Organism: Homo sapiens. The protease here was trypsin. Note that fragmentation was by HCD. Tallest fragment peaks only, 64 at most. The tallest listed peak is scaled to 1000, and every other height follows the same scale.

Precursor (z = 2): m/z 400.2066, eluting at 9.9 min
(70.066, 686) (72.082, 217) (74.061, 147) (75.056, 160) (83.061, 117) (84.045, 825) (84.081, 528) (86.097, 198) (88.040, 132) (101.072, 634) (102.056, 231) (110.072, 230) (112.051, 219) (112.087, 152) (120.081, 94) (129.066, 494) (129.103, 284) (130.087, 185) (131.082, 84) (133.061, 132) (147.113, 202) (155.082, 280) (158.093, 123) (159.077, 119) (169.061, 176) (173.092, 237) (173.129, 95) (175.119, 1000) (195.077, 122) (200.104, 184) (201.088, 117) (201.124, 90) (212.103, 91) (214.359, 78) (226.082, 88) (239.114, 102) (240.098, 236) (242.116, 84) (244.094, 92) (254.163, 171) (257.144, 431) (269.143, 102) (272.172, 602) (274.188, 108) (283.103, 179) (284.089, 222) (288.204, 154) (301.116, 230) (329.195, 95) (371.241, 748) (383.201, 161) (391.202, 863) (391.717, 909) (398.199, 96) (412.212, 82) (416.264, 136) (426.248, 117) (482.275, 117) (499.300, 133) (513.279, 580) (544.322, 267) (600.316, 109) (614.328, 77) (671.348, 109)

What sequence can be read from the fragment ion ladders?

Given a precursor m/z of 400.2066 and a charge of 2+, the neutral mass equals 798.399 Da.

The y ions, taken from the C-terminus, build up from water plus a proton (19.018):
y1 175.119: +156.101 = R
y2 274.188: +99.069 = V
y3 371.241: +97.053 = P
y4 499.300: +128.059 = Q
y5 614.328: +115.028 = D
y6 671.348: +57.020 = G
Spacing between the final y ion and MH+: 128.06 = Q

matched_peptide = QGDQPVR; calculated_mass = 798.398 Da.

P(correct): 0.99
Fragment assignments:
70.066  immonium P
72.082  immonium V
84.045  immonium Q-NH3
88.040  immonium D
101.072  a1
112.087  immonium R-NH3
158.093  a2
169.061  b2-NH3
175.119  y1
274.188  y2
283.103  b3-H2O
284.089  b3-NH3
301.116  b3
371.241  y3
391.202  precursor-H2O 2+
482.275  y4-NH3
499.300  y4
614.328  y5
671.348  y6